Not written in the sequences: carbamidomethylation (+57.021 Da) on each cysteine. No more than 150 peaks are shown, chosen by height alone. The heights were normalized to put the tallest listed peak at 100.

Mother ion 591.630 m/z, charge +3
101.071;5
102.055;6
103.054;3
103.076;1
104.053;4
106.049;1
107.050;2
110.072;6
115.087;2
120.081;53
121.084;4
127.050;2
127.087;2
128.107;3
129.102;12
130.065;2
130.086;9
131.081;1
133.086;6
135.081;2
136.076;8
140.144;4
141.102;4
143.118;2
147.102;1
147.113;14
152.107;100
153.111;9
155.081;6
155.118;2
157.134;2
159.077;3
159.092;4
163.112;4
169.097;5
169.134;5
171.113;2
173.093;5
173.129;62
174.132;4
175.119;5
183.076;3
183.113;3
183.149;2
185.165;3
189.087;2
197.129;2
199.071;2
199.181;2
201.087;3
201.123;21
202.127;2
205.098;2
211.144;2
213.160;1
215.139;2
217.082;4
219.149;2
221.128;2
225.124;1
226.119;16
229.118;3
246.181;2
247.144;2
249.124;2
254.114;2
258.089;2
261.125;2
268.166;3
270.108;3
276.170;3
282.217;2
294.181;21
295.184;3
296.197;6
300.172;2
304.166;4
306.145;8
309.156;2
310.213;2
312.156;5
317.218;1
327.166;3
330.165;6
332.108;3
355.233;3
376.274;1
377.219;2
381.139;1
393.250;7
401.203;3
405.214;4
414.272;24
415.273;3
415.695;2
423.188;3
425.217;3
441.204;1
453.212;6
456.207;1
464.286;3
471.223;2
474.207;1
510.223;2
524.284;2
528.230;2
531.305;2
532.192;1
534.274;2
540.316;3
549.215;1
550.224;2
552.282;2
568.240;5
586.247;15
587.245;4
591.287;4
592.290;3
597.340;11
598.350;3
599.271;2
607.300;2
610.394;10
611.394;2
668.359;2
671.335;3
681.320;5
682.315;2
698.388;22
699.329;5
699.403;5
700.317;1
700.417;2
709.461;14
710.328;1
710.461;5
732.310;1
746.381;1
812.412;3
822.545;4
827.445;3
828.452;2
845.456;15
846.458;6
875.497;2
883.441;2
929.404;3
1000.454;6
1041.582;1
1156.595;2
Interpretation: TVEASEDK(cr)FTGFVFK
Probability correct: 99%
Mods: crotonylation on K8 | Chemical formula: C83H121N17O26 | Explained intensity: 41% | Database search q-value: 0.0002 | Protein match: Peptide chain release factor 3 (prfC, P0A7I6) | Residues: 288-302 | Precursor neutral mass: 1771.868 Da | Residues whose order the peaks leave open: T1-V2, S5-E6
Marked peaks: 102.055 = imm E, 120.081 = imm F, 121.084 = imm F M+1, 129.102 = y1-H2O, 130.086 = y1-NH3, 147.113 = y1, 173.129 = a2, 174.132 = a2 M+1, 183.113 = b2-H2O, 197.129 = y3 2+, 201.123 = b2, 202.127 = b2 M+1, 276.170 = y2-H2O, 294.181 = y2, 295.184 = y2 M+1, 304.166 = internal GFV, 306.145 = internal FTG, 312.156 = b3-H2O, 330.165 = b3, 332.108 = internal SED, 393.250 = y3, 401.203 = b4, 405.214 = internal TGFV, 453.212 = internal FTGF, 456.207 = b8-NH3 2+, 528.230 = internal SEDK(cr), 540.316 = y4, 597.340 = y5, 599.271 = b6-H2O, 698.388 = y6, 732.310 = b7, 827.445 = y7-H2O, 828.452 = y7-H2O M+1, 845.456 = y7, 846.458 = y7 M+1, 1041.582 = y8, 1156.595 = y9

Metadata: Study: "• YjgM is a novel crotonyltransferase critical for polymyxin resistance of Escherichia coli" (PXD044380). In terms of species, the sample is from Escherichia coli. Experimental condition: material: whole-cell protein; genotype: wild type; extract: crotonyl-lysine peptide enrichment. Peptides were produced with trypsin as the protease. Spectra were acquired by HCD fragmentation; the instrument was Q Exactive.